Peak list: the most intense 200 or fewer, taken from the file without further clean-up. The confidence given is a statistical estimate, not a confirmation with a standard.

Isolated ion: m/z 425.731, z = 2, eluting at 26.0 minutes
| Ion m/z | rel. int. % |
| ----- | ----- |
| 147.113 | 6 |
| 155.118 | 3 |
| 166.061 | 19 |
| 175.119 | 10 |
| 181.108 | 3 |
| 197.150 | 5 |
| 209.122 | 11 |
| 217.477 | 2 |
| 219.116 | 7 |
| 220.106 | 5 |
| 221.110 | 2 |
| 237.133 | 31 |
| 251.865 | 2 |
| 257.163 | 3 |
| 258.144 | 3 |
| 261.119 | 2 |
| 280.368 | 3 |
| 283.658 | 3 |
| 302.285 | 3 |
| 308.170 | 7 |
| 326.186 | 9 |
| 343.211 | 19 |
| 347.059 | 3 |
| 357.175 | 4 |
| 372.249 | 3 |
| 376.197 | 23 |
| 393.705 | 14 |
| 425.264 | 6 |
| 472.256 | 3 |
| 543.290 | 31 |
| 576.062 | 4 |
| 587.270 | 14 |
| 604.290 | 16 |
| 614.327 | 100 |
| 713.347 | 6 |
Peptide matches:
  VHAAEPAR (confidence 99%)
Formula: C36H59N13O11
Explained intensity: 60%
Cleavages seen: 6 of 7
Peptide ends: one end was not made by the enzyme
Fragment matches: y(6) 614.327, b(2) 237.133, y(5) 543.290, y(7)²⁺ 376.197, y(3) 343.211, y(1) 175.119, y(3)-NH3 326.186, b(3) 308.170, y(4) 472.256

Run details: Origin (species): Arabidopsis thaliana. Protease used: trypsin.